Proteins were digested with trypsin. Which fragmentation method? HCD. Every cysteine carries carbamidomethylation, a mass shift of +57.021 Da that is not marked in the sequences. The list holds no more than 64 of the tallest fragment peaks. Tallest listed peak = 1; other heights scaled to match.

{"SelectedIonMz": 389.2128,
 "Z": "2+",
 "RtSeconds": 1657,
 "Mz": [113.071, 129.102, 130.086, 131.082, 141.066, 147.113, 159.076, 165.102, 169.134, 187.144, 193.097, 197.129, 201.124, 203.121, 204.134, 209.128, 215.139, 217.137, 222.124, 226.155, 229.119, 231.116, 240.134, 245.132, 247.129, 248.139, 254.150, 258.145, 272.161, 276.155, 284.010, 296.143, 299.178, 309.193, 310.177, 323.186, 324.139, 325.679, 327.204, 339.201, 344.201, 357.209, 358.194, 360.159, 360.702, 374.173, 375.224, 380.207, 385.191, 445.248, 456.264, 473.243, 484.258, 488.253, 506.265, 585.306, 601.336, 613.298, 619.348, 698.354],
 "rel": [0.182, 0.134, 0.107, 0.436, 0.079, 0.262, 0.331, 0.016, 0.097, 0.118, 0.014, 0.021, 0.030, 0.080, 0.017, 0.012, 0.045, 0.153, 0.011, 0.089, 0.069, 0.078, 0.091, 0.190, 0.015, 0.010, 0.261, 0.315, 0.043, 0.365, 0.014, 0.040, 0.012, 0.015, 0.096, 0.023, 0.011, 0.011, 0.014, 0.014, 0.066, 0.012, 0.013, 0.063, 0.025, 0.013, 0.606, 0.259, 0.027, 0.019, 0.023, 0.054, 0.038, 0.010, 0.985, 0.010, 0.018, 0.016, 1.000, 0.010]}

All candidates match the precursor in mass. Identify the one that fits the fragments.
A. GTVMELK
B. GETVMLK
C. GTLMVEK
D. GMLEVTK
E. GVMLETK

Choice C (GTLMVEK). Match counts for b and y ions: 6 for A, 2 for B, 9 for C, 2 for D and 2 for E.

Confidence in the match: 99%
Peak identities:
| m/z | ion |
|---|---|
| 619.348 | y5 |
| 506.265 | y4 |
| 375.224 | y3 |
| 131.082 | a2 |
| 276.155 | y2 |
| 159.076 | b2 |
| 258.145 | y2-H2O |
| 147.113 | y1 |
| 254.150 | b3-H2O |
| 380.207 | p-H2O^2 |
| 245.132 | internal-LM |
| 217.137 | internal-LM-CO |
| 129.102 | y1-H2O |
| 187.144 | internal-TL-CO |
| 130.086 | y1-NH3 |
| 310.177 | y5^2 |
| 203.121 | internal-MV-CO |
| 141.066 | b2-H2O |
| 231.116 | internal-MV |
| 229.119 | internal-VE |
| 344.201 | internal-LMV |
| 360.159 | internal-MVE |
| 473.243 | internal-LMVE |
| 215.139 | internal-TL |
| 272.161 | b3 |
| 484.258 | b5-H2O |
| 201.124 | internal-VE-CO |
| 385.191 | b4-H2O |
| 360.702 | y6^2 |
| 197.129 | internal-TL-H2O |
| 445.248 | internal-TLMV |
| 601.336 | y5-H2O |
| 613.298 | b6-H2O |
| 358.194 | y3-NH3 |
| 488.253 | y4-H2O |